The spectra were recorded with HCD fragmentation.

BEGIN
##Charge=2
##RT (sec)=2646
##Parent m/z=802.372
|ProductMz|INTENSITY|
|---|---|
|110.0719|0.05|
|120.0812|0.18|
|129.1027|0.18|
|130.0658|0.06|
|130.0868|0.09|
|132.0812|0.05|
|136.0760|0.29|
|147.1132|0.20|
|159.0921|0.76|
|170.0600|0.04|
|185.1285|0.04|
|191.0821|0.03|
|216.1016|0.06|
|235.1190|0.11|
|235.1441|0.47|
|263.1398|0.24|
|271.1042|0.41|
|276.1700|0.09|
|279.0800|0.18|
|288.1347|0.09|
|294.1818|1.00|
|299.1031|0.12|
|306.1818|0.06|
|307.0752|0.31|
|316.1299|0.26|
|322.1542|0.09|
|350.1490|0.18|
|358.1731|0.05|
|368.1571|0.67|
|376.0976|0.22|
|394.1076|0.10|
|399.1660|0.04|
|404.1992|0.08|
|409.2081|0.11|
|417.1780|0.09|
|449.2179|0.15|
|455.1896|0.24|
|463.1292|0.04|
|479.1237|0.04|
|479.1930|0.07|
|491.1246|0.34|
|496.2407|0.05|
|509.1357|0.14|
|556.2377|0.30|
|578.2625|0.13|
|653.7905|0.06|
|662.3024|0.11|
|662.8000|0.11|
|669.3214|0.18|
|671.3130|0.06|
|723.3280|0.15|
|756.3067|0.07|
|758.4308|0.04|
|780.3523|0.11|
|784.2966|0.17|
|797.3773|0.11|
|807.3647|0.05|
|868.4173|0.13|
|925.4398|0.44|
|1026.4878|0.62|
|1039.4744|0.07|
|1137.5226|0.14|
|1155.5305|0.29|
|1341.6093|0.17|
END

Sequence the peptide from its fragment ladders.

Precursor: m/z 802.372; charge: 2+; neutral mass: 1602.729 Da.

y-ion ladder, read starting at the C-terminus, from H2O plus a proton (19.018):
y2 271.1042: +252.0864 = a gap, perhaps D + H
y3 368.1571: +97.0529 = P
y4 455.1896: +87.0325 = S
y5 556.2377: +101.0481 = T
y6 669.3214: +113.0837 = L/I
y7 797.3773: +128.0559 = Q
y8 868.4173: +71.0400 = A
y9 925.4398: +57.0225 = G
y10 1026.4878: +101.0480 = T
y11 1155.5305: +129.0427 = E
y12 1341.6093: +186.0788 = W
What remains between the final y ion and the whole peptide (MH+)? 262.13 = a gap, perhaps V + Y

b ions read from the N-terminal end; the starting point is a proton (1.007):
b2 263.1398: +262.1325 = a gap, perhaps V + Y
b3 449.2179: +186.0781 = W
b4 578.2625: +129.0446 = E
b ion 807.3647: +229.1022 = a gap, perhaps Q + T

These steps get as far as [262.1325 Da]WETGAQLTSP[252.0864 Da], leaving the gaps open. Read L as L or I.

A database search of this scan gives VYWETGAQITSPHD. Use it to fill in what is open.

262.1325 = VY (calculated 262.132)
252.0864 = HD (calculated 252.086)
Its calculated mass is 1602.731 Da, and the precursor gives 1602.729.

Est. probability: 99%
Explained peaks: y2 +HD (271.10); y3 +P (368.16); y4 +S (455.19); y5 +T (556.24); y6 +I (669.32); y7 +Q (797.38); y8 +A (868.42); y9 +G (925.44); y10 +T (1026.49); y11 +E (1155.53); y12 +W (1341.61); y12++ (671.31); b2 +VY (263.14); b3 +W (449.22); b4 +E (578.26); b7 +TGA (807.36); y3-H2O (350.15); y7-NH3 (780.35); y11-H2O (1137.52); y12-H2O++ (662.30); y12-NH3++ (662.80); a2 (235.14); internal PH (235.12); internal WE-CO (288.13); internal WE (316.13); internal SPH (322.15); internal TGAQ (358.17); internal WET-H2O (399.17); internal WET (417.18); internal YWE (479.19); H immonium (110.07); Y immonium (136.08); W immonium (159.09)